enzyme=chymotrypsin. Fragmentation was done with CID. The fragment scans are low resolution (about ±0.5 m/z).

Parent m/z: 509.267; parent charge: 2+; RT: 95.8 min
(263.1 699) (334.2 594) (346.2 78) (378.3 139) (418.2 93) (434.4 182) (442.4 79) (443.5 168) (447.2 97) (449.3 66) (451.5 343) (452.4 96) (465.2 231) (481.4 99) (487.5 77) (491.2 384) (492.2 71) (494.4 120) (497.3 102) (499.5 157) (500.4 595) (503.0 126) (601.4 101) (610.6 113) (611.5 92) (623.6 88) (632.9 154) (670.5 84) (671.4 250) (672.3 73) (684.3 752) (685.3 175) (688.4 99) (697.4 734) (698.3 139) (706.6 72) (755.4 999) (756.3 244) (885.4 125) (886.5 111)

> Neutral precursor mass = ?
1016.519 Da, from (m/z − 1.00728) × 2.

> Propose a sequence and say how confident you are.
ALQEELAPF
ID confidence: 0.99

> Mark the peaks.
755.4 is b7 | 684.3 is b6 | 263.1 is y2 | 500.4 is prec-H2O(2+) | 334.2 is y3 | 756.3 is b7 13C | 685.3 is b6 13C | 447.2 is y4 | 442.4 is b4

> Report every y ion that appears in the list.
y2, y3 and y4.

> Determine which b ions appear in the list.
b4, b6 and b7.

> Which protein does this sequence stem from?
Glutathione peroxidase 3 (GPX3, P22352), residues 84 to 92.

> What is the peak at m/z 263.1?
m/z 263.1 is assigned as y2, that is, the last 2 residues (PF), charge 1+.